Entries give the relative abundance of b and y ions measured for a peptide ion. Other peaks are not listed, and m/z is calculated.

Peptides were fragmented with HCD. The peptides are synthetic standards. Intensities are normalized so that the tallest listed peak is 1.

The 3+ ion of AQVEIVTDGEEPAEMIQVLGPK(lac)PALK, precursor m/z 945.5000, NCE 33
147.113,0.071 (y1);200.103,0.259 (b2);260.197,0.086 (y2);299.171,0.159 (b3);331.234,0.030 (y3)
363.231,0.076 (y6++);391.742,0.041 (y7++);428.214,0.240 (b4);428.287,0.923 (y4);448.284,0.014 (y8++)
541.298,0.261 (b5);628.403,0.036 (y5);640.366,0.242 (b6);725.456,0.448 (y6);741.414,0.084 (b7)
782.477,1.000 (y7);856.441,0.066 (b8);895.561,0.565 (y8);913.463,0.016 (b9);994.630,0.224 (y9)
1042.505,0.073 (b10);1122.688,0.191 (y10);1171.548,0.217 (b11);1235.772,0.077 (y11);1339.638,0.026 (b13)
1366.813,0.050 (y12);1468.680,0.094 (b14);1495.855,0.016 (y13);1566.892,0.014 (y14);1599.721,0.037 (b15)
1663.945,0.063 (y15)

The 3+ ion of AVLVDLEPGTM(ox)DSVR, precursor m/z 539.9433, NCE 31
171.113,0.719 (b2);175.119,0.883 (y1);274.187,0.059 (y2);284.197,0.248 (b3);361.219,0.233 (y3)
362.668,0.054 (y6++);383.265,0.066 (b4);439.705,1.000 (y8++);476.246,0.219 (y4);498.292,0.120 (b5)
560.769,0.025 (y10++);611.376,0.020 (b6);623.282,0.177 (y5);724.329,0.067 (y6);724.359,0.055 (y13++)
740.419,0.041 (b7);781.351,0.213 (y7);837.472,0.024 (b8);878.404,0.820 (y8);1007.446,0.147 (y9)
1120.530,0.023 (y10);1235.557,0.013 (y11)

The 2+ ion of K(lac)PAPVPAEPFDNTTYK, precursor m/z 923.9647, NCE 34
147.113,0.171 (y1);298.176,0.324 (b2);310.176,0.102 (y2);369.213,1.000 (b3);466.266,0.080 (b4)
565.334,0.217 (b5);626.314,0.183 (y5);641.801,0.158 (y11++);862.467,0.077 (b8);888.410,0.052 (y7)
985.463,0.430 (y8);1282.595,0.816 (y11);1478.716,0.266 (y13);1549.753,0.081 (y14)

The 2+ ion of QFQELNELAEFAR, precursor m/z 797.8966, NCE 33
175.119,0.159 (y1);246.156,0.106 (y2);276.134,0.238 (b2);393.224,0.260 (y3);404.193,0.129 (b3)
522.267,0.212 (y4);533.235,0.039 (b4);593.304,0.394 (y5);706.388,0.424 (y6);835.431,0.386 (y7)
949.474,1.000 (y8);1062.558,0.801 (y9);1073.526,0.057 (b9);1191.600,0.675 (y10);1202.569,0.016 (b10)
1319.659,0.588 (y11);1466.727,0.068 (y12)

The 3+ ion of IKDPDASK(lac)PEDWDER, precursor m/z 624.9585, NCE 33
175.119,0.107 (y1);242.186,0.037 (b2);304.162,0.380 (y2);357.213,0.064 (b3);419.188,0.043 (y3)
454.266,0.004 (b4);464.243,0.021 (b8++);473.699,0.207 (y7++);569.293,0.027 (b5);573.757,0.019 (y8++)
605.268,0.190 (y4);617.273,0.005 (y9++);640.330,0.069 (b6);720.295,0.205 (y5);727.362,0.077 (b7)
849.337,0.160 (y6);880.392,0.024 (y14++);927.478,0.075 (b8);946.390,1.000 (y7);1146.506,0.014 (y8)
1233.538,0.017 (y9);1304.575,0.005 (y10)

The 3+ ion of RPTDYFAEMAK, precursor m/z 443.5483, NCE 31
127.584,0.004 (b2++);147.113,0.205 (y1);218.150,0.311 (y2);254.161,0.127 (b2);275.139,0.080 (y5++)
317.153,0.008 (b5++);348.673,0.066 (y6++);349.190,0.292 (y3);355.209,0.032 (b3);390.687,0.022 (b6++)
470.236,1.000 (b4);478.233,0.268 (y4);538.242,0.004 (y9++);549.270,0.712 (y5);633.299,0.830 (b5)
696.339,0.182 (y6);780.367,0.141 (b6);851.405,0.012 (b7);859.402,0.008 (y7);980.447,0.005 (b8)

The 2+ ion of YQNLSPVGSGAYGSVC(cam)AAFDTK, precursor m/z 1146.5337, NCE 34
147.113,0.146 (y1);248.160,0.292 (y2);292.129,1.000 (b2);363.187,0.175 (y3);406.172,0.685 (b3)
510.256,0.199 (y4);519.256,0.207 (b4);581.293,0.186 (y5);606.288,0.138 (b5);652.330,0.146 (y6)
812.361,0.499 (y7);911.429,0.111 (y8);998.461,0.146 (y9);1055.483,0.403 (y10);1218.546,0.258 (y11)
1289.583,0.137 (y12);1346.604,0.172 (y13);1490.658,0.491 (y15);1686.779,0.665 (y17);1773.811,0.193 (y18)

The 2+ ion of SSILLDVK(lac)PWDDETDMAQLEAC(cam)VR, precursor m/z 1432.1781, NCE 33
175.071,0.063 (b2);175.119,0.300 (y1);274.187,0.104 (y2);288.155,1.000 (b3);401.239,0.794 (b4)
514.324,0.332 (b5);629.350,0.348 (b6);728.419,0.233 (b7)

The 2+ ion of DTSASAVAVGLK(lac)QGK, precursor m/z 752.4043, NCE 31
147.113,0.072 (y1);204.134,0.184 (y2);217.082,0.220 (b2);304.114,0.118 (b3);332.193,0.277 (y3)
375.151,0.098 (b4);401.245,0.009 (y7++);462.183,0.118 (b5);521.816,0.003 (y10++);532.309,0.363 (y4)
533.220,0.200 (b6);632.289,0.139 (b7);645.393,0.190 (y5);694.891,0.007 (y14++);702.414,1.000 (y6)
703.326,0.099 (b8);801.483,0.543 (y7);802.394,0.025 (b9);859.416,0.022 (b10);872.520,0.896 (y8)
971.588,0.606 (y9);972.500,0.010 (b11);1042.625,0.296 (y10);1129.658,0.315 (y11);1172.616,0.011 (b12)
1200.695,0.032 (y12);1287.727,0.073 (y13);1300.674,0.004 (b13);1357.696,0.003 (b14)

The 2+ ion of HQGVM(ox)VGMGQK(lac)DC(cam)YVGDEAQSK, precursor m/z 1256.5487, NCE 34
234.145,0.575 (y2);266.125,0.325 (b2);323.146,0.185 (b3);433.241,0.488 (y4);562.283,0.306 (y5)
734.332,1.000 (y7);833.400,0.309 (y8);1188.019,0.575 (y21++)

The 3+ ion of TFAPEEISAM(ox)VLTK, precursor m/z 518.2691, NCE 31
147.113,0.796 (y1);248.160,0.451 (y2);249.123,0.536 (b2);320.160,0.303 (b3);339.696,0.060 (y6++)
361.245,0.404 (y3);383.212,0.100 (y7++);417.213,0.126 (b4);439.754,0.035 (y8++);460.313,0.249 (y4)
546.256,0.213 (b5);607.348,0.317 (y5);617.323,0.068 (y11++);652.842,0.054 (y12++);675.298,0.426 (b6)
678.385,0.557 (y6);765.417,1.000 (y7);788.383,0.063 (b7);875.415,0.009 (b8);878.502,0.123 (y8)
1007.544,0.069 (y9);1093.487,0.040 (b10);1136.587,0.033 (y10);1192.555,0.023 (b11)

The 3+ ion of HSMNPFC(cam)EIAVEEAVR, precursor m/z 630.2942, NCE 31
175.119,0.542 (y1);225.098,0.105 (b2);274.187,0.119 (y2);284.121,0.295 (b5++);345.224,0.207 (y3)
351.693,0.081 (y6++);356.139,0.027 (b3);357.655,0.047 (b6++);387.211,0.073 (y7++);437.670,0.040 (b7++)
470.182,1.000 (b4);474.267,0.395 (y4);508.275,0.008 (y9++);567.234,0.052 (b5);594.252,0.115 (b10++)
603.310,0.523 (y5);702.378,0.481 (y6);714.303,0.353 (b6);773.415,0.770 (y7);874.333,0.074 (b7)
886.499,0.045 (y8);1003.376,0.418 (b8);1015.542,0.141 (y9);1116.460,0.009 (b9);1175.573,0.193 (y10)
1187.497,0.024 (b10)

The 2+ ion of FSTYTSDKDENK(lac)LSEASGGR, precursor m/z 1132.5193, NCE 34
175.119,0.333 (y1);235.108,0.168 (b2);289.162,0.162 (y3);376.194,0.249 (y4);447.231,0.339 (y5)
576.274,0.245 (y6);663.306,0.712 (y7);776.390,0.455 (y8);883.414,0.238 (y16++);976.506,0.268 (y9)
1090.549,0.326 (y10);1219.591,0.530 (y11);1334.618,1.000 (y12);1462.713,0.385 (y13);1577.740,0.282 (y14)
1664.772,0.442 (y15);1765.820,0.171 (y16)

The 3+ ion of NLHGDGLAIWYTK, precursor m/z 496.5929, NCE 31
147.113,0.321 (y1);228.134,0.284 (b2);248.160,0.576 (y2);269.124,0.032 (b5++);355.697,0.130 (y5++)
365.193,0.184 (b3);389.696,0.034 (b8++);411.224,0.621 (y3);422.215,0.119 (b4);446.238,0.005 (b9++)
476.269,0.035 (y8++);537.242,0.062 (b5);539.277,0.017 (b10++);594.263,0.499 (b6);597.303,1.000 (y4)
620.809,0.004 (b11++);671.333,0.179 (b12++);687.364,0.005 (y12++);707.347,0.547 (b7);710.387,0.429 (y5)
778.384,0.583 (b8);781.424,0.288 (y6);891.468,0.077 (b9);894.508,0.014 (y7)